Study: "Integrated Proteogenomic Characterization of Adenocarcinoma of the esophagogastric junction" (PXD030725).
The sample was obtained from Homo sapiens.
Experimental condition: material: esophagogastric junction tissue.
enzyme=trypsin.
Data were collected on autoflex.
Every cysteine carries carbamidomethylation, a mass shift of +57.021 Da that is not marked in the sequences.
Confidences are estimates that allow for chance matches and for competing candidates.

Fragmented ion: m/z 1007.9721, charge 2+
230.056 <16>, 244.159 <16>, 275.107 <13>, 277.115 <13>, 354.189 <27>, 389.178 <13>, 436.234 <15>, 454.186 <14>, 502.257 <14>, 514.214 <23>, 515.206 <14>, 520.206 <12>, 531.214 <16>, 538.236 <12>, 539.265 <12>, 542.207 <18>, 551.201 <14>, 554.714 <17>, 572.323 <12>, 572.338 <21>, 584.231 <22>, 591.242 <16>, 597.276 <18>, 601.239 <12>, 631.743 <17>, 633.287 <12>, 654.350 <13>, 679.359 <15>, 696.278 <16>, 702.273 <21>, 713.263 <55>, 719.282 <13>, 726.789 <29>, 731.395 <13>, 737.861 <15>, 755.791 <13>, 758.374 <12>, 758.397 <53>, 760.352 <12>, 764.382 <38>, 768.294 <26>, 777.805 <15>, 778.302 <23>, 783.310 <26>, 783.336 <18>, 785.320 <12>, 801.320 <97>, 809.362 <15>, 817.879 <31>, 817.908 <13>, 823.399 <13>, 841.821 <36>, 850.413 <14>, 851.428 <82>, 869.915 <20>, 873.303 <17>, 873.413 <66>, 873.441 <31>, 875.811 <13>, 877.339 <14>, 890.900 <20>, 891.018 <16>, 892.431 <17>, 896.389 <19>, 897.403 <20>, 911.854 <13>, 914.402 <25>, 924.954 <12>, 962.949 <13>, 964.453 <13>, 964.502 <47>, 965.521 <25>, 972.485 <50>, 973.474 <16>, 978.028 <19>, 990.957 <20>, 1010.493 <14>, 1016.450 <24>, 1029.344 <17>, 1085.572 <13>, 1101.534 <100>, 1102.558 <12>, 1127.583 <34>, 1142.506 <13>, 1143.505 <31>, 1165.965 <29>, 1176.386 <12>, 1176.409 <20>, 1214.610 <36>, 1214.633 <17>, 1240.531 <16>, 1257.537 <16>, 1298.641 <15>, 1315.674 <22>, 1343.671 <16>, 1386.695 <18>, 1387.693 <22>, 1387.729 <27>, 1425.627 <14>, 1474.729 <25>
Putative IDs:
1) SFFCSATLEVDGEFLHR 99%
Elemental formula: C90H131N23O28S
Error: +2.1 ppm
Bond coverage: 10 of 16
Neutral mass: 2013.930 Da
Residues the ladder does not order: F2-C4, G12-E13, F14-R17
Interpreted peaks: y4 (572.338), y6 (758.397), y7 (873.413), y8 (972.485), y9 (1101.534), y10 (1214.610), y11 (1315.674), y12 (1386.695), y16++ (964.453), b4 (542.207), b7 (801.320), b8 (914.402), b10 (1142.506), b11 (1257.537), y11-NH3 (1298.641), b7-H2O (783.310), b8-H2O (896.389), y12 13C (1387.693)